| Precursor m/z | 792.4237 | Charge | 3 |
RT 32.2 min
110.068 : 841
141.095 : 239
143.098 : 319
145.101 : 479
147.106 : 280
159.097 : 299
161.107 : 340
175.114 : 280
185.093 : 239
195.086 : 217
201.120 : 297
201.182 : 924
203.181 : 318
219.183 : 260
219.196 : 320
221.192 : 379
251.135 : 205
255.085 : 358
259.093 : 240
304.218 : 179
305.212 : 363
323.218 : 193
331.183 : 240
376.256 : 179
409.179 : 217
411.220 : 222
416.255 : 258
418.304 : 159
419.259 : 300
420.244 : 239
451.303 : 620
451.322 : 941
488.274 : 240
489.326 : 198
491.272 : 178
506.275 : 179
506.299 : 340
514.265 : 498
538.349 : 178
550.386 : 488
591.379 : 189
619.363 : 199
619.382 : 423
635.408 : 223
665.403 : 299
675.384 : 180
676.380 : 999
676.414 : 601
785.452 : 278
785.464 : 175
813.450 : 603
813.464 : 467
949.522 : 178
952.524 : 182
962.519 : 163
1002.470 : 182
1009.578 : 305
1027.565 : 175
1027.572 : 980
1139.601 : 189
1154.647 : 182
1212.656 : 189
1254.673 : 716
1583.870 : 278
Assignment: [iTRAQ8plex]-NSLGHVDLNIDDLDVK[iTRAQ8plex], 0.99
Elemental formula: C89[13C]14H171N27[15N]2O34
Theoretical neutral mass: 2374.2954 Da
Error: -19.4 ppm
Neutral mass: 2374.249 Da
Order not fixed by the main ion series: S2-L3, G4-H5, V6-D7, L8-N9, I10-L13
Peak annotations: cleaved tag at 305.21, b1 at 419.26, y1 at 451.32, b2-H2O at 488.27, y2 at 550.39, a3 at 591.38, b3 at 619.36, y3 at 665.40, b10-H2O(2+) at 675.38, a5 at 785.45, b5 at 813.45, b7 at 1027.57, b9 at 1254.67

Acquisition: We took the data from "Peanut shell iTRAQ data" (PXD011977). The sample comes from Arachis hypogaea. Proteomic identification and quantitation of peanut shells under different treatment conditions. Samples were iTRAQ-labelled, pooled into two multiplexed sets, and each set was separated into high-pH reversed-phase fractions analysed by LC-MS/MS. Recorded for this sample: run type: fraction series; material: shell; extract: high-pH reversed-phase peptide fraction; itraq channels: mixed treatment conditions. Digestion of the proteins employed trypsin. Spectra from TripleTOF 5600.